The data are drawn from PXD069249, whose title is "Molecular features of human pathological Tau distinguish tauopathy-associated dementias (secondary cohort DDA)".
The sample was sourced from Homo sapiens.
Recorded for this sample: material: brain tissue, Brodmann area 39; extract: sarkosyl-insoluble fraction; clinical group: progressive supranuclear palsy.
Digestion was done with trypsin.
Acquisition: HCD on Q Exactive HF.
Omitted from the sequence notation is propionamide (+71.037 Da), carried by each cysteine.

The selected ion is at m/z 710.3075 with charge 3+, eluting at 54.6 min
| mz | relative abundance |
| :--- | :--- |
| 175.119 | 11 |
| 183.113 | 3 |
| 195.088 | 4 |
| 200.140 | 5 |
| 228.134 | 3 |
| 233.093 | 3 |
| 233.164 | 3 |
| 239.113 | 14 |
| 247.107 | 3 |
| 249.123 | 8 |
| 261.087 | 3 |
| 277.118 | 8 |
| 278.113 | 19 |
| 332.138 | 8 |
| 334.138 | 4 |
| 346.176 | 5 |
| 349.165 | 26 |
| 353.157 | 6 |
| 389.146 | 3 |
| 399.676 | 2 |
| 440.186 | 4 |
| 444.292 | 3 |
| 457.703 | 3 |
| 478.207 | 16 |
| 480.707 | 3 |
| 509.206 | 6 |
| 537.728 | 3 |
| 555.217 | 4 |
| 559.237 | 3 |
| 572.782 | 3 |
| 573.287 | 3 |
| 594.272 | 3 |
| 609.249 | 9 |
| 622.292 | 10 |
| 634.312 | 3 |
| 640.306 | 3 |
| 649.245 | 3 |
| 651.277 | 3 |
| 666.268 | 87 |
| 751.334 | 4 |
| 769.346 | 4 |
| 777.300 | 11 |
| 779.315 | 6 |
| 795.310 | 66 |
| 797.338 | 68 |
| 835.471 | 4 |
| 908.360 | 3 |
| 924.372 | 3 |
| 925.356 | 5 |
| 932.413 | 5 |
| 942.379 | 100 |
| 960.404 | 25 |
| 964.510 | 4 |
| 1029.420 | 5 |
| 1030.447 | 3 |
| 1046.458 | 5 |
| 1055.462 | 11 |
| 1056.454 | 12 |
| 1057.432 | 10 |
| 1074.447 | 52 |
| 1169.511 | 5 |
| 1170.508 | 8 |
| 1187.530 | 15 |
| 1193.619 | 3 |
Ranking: unassigned